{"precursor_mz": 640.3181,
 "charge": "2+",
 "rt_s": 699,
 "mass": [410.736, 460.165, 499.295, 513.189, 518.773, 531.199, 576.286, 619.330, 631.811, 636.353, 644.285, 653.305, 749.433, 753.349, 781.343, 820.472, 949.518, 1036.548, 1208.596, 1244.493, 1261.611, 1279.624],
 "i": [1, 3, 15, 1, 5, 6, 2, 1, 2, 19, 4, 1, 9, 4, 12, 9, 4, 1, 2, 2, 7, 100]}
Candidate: AGDSEAIHPNLR
Certainty: 0.99
Modified residues: none | Molecular formula: C53H86N18O19 | Calculated monoisotopic mass: 1278.6317 Da | Explained intensity: 95% | Cleavages seen: 8 of 11 | From protein: Aminopeptidase (PDIGIT_LOCUS14916, A0A9W4USV9) | Protein's organism: Periconia digitata | Order taken from the database: P9-R12
Annotation:
ion	m/z
y7^2	410.736
b5	460.165
y4	499.295
b6-18	513.189
y9^2	518.773
b6	531.199
y10^2	576.286
y5-17	619.330
precursor-17^2	631.811
y5	636.353
b7	644.285
y6	749.433
a8	753.349
b8	781.343
y7	820.472
y8	949.518
y9	1036.548
y11	1208.596
precursor	1279.624

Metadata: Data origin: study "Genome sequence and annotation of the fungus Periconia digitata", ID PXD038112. Material from Periconia digitata was analysed. The sample: strain: Y3 (CNCM I-4278); material: mycelium. Protein cleavage by trypsin. MS used: timsTOF Pro.